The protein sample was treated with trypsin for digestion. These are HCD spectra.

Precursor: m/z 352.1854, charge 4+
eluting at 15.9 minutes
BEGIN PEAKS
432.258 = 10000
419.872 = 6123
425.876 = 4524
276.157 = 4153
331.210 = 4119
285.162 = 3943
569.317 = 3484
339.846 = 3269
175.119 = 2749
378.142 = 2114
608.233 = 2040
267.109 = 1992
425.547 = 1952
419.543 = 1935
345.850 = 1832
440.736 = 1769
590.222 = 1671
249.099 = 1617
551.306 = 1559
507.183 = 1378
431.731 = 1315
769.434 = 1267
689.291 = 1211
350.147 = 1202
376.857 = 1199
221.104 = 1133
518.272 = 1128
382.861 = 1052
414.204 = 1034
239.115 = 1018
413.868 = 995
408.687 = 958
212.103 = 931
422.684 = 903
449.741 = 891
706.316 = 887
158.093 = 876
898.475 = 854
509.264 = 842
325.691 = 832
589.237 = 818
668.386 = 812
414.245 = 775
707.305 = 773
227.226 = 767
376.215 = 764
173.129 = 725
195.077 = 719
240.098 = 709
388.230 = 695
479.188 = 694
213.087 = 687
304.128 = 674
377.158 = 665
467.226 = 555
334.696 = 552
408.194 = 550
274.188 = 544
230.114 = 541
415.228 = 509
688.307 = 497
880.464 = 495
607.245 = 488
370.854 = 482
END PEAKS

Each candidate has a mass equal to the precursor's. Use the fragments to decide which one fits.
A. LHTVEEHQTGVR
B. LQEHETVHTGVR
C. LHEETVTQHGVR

B fits best. How many b and y ions match? 4 for A, 13 for B and 3 for C.

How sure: 0.99
Peak assignments: y(1)-NH3 at 158.093; y(1) at 175.119; internal-HT-H2O at 221.104; internal-HT at 239.115; internal-EH-H2O at 249.099; internal-EH at 267.109; y(2) at 274.188; y(5)-H2O 2+ at 276.157; y(5) 2+ at 285.162; y(6)-H2O 2+ at 325.691; y(3) at 331.210; y(6) 2+ at 334.696; y(9) 3+ at 345.850; y(7)-H2O 2+ at 376.215; y(4)-H2O at 414.245; y(4)-NH3 at 415.228; y(4) at 432.258; y(8)-H2O 2+ at 440.736; y(8) 2+ at 449.741; internal-HETV at 467.226; y(9)-H2O 2+ at 509.264; y(9) 2+ at 518.272; y(5)-H2O at 551.306; y(5) at 569.317; y(6) at 668.386; y(7) at 769.434; y(8)-H2O at 880.464; y(8) at 898.475